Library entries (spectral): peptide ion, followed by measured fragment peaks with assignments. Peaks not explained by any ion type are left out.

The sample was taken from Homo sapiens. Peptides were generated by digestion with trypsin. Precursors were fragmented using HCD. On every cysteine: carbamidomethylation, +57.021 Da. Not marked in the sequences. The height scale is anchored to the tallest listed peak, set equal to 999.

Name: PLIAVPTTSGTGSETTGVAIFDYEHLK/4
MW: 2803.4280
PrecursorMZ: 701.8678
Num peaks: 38
102.056 107 imm E
110.072 156 imm H
120.081 531 imm F
129.103 365 y1-H2O
130.087 170 y1-NH3
136.076 280 imm Y
143.119 102 internal AV-CO
147.113 330 y1
157.098 107 internal GV
157.134 197 internal IA-CO
159.077 113 internal GT
171.113 103 internal AV
181.098 138 internal PT-H2O
183.150 810 a2
185.129 214 internal IA
199.108 96 internal PT
199.181 208 internal LI-CO
211.145 870 b2
227.177 141 internal LI
251.152 109 internal HL
260.198 146 y2
284.198 93 internal IAV
324.229 437 b3
367.272 136 a4
381.250 199 internal IAVP
395.266 999 b4
397.254 183 y3
466.338 207 a5
476.235 137 y7 2+
494.336 960 b5
689.366 316 y5
804.392 418 y6
883.931 96 y16 2+
951.459 777 y7
997.478 97 y19-H2O 2+
1064.544 331 y8
1135.584 468 y9
1291.677 149 y11
ID confidence: 99%

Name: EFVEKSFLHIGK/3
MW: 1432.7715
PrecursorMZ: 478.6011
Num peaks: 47
110.072 603 imm H
120.082 800 imm F
129.103 954 y1-H2O
130.087 142 y1-NH3
147.114 204 y1
186.125 135 y2-H2O
201.125 211 internal VE-CO
204.136 609 y2
223.157 229 internal LH-CO
227.644 314 y4 2+
229.119 162 internal VE
240.136 448 internal EK-H2O
249.125 729 a2
251.152 456 internal LH
258.147 91 internal EK
259.110 155 b2-H2O
277.120 186 b2
317.221 601 y3
358.179 201 b3-H2O
364.238 92 internal LHI
386.564 247 y10 3+
398.221 100 internal FLH
401.238 136 y7 2+
435.585 96 y11 3+
436.272 93 y4-H2O
454.281 643 y4
456.775 145 y8-NH3 2+
465.285 434 y8 2+
472.598 999 prec-H2O 3+
476.292 84 internal KSFL
485.255 191 internal SFLH
520.802 492 y9-H2O 2+
529.807 312 y9 2+
550.285 114 b9-H2O 2+
567.366 296 y5
570.339 121 y10-H2O 2+
579.343 338 y10 2+
644.347 107 b11 2+
652.880 78 y11 2+
702.352 150 b6-H2O
714.437 237 y6
783.459 100 y7-H2O
801.467 699 y7
849.416 162 b7-H2O
929.564 220 y8
962.498 93 b8-H2O
1058.603 84 y9
ID confidence: 99%

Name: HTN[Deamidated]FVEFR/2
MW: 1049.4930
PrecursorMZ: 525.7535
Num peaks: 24
120.081 333 imm F
158.093 152 y1-NH3
175.119 553 y1
211.119 156 a2
221.104 56 b2-H2O
239.114 413 b2
263.103 65 internal N[Deamidated]F
305.161 337 y2-NH3
322.188 840 y2
336.131 54 b3-H2O
354.142 71 b3
364.150 169 internal TN[Deamidated]F
434.203 83 y3-NH3
451.230 119 y3
501.208 58 b4
516.748 221 prec-H2O 2+
550.298 164 y4
582.267 55 b5-H2O
697.367 796 y5
711.310 67 b6-H2O
795.371 58 y6-NH3
812.393 595 y6
895.430 86 y7-H2O
913.442 999 y7
ID confidence: 99%